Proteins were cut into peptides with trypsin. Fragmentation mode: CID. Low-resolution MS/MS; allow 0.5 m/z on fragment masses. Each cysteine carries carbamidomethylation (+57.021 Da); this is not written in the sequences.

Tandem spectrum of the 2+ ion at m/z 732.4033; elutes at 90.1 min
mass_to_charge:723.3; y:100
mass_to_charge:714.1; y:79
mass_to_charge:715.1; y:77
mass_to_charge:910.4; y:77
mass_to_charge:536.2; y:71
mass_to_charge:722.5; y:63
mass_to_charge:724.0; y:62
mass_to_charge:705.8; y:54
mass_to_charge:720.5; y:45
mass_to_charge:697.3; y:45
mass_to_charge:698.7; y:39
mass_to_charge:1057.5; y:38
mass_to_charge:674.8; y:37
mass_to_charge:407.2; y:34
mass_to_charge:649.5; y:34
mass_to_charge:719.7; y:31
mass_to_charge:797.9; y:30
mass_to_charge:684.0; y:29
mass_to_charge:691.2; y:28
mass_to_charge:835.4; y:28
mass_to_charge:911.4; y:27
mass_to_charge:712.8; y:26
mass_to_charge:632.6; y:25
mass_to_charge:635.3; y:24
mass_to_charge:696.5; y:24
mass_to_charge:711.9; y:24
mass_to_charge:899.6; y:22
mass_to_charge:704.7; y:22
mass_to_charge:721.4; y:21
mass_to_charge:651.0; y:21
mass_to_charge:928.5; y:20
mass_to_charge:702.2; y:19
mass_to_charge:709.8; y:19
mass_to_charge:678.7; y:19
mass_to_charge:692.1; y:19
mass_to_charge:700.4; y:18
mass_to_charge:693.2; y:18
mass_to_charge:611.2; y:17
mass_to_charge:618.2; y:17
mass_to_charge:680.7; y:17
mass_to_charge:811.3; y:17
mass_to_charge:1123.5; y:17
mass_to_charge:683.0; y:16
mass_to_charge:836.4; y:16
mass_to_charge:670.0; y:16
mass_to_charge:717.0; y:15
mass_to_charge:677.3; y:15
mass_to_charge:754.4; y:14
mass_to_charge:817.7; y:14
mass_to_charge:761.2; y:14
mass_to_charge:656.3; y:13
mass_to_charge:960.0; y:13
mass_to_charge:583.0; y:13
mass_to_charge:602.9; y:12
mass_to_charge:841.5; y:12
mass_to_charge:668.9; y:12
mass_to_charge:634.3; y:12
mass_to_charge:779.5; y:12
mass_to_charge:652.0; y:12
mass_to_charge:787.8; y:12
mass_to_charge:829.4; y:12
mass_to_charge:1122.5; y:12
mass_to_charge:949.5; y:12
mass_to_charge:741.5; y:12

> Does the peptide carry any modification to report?
The answer is no.

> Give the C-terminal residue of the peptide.
K = lysine.

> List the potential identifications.
* DLISSLLSVEPYK: confident, 99%

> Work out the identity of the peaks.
{"precursor-H2O^2": 723.3, "y4": 536.2, "y6": 722.5, "b10": 1057.5, "y12^2": 674.8, "y3": 407.2, "y7": 835.4, "y5": 635.3, "b9": 928.5, "y5-NH3 or y11^2": 618.2, "b8-H2O": 811.3, "y7+i": 836.4, "b8": 829.4, "y10": 1122.5}

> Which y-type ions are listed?
y3, y4, y5, y6, y7, y10 and y12.

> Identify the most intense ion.
m/z 723.3 = precursor-H2O^2; the whole peptide after loss of water.